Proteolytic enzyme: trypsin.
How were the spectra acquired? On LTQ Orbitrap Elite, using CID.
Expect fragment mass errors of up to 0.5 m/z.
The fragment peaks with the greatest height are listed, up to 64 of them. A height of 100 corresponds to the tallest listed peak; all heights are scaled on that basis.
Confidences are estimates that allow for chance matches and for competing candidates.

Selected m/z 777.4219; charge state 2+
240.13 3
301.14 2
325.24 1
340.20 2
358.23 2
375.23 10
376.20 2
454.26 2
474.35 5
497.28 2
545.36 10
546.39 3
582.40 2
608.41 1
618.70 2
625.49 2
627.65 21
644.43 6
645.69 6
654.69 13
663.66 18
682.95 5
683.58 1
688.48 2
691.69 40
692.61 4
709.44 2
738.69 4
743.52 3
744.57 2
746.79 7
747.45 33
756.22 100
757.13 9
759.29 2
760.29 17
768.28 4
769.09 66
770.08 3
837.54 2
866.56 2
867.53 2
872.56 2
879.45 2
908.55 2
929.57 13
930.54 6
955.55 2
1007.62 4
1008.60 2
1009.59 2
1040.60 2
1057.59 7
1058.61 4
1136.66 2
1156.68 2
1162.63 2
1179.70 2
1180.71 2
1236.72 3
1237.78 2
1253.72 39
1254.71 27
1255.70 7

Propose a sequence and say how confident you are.
(carb)-EKPVQGEVVAVGNGK
Assignment confidence: 85%

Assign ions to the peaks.
375.23 = y4, 376.20 = y4 iso1, 474.35 = y5, 545.36 = y6, 546.39 = y6 iso1, 625.49 = b5, 627.65 = y13 2+, 644.43 = y7, 691.69 = y14 2+, 743.52 = y8, 744.57 = y8 iso1, 872.56 = y9, 929.57 = y10, 930.54 = y10 iso1, 1009.59 = b9, 1057.59 = y11, 1058.61 = y11 iso1, 1179.70 = b11, 1180.71 = b11 iso1, 1253.72 = y13, 1254.71 = y13 iso1

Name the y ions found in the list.
y4, y5, y6, y7, y8, y9, y10, y11, y13 and y14.

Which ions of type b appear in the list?
b5, b9 and b11.

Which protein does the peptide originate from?
Co-chaperonin GroES (groES, A0A1E7YR33), residues 33 to 47.